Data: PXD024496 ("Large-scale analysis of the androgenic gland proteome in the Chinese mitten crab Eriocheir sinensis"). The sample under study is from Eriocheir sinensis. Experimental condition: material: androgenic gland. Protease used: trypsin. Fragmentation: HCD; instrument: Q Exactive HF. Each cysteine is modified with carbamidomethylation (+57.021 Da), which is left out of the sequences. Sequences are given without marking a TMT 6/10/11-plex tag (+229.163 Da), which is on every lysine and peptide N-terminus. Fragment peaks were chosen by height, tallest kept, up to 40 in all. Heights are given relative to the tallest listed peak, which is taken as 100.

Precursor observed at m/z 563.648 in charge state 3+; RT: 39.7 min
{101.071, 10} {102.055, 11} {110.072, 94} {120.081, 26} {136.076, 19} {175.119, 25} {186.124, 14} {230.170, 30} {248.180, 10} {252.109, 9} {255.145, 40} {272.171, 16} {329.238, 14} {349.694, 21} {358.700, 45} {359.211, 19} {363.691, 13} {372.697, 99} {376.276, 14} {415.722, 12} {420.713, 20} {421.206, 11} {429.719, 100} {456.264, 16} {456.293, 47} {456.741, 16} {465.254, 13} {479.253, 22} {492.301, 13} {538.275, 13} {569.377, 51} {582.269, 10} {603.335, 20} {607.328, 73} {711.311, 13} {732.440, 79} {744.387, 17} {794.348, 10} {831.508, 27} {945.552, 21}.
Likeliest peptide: VYN(+0.98)HNVYIALPR
Assignment confidence: 0.99
Not ruled out: n/a
PTMs: deamidation on N3
From protein: Cryptocyanin (A0A0A6ZD98)
Protein positions: 666-677
Observed mass: 1687.922 Da
Residues the ladder does not order: A9-L10
Interpreted peaks: 110.072 (imm H); 136.076 (imm Y); 175.119 (y1); 230.170 (tag ion); 252.109 (int(HN)); 255.145 (y2-NH3); 272.171 (y2); 329.238 (b1); 363.691 (b4-H2O^2+); 372.697 (b4^2+); 420.713 (b5-H2O^2+); 421.206 (b5-NH3^2+); 429.719 (b5^2+); 456.293 (y4); 479.253 (b6^2+); 492.301 (b2); 569.377 (y5); 607.328 (b3); 732.440 (y6); 744.387 (b4); 831.508 (y7); 945.552 (y8)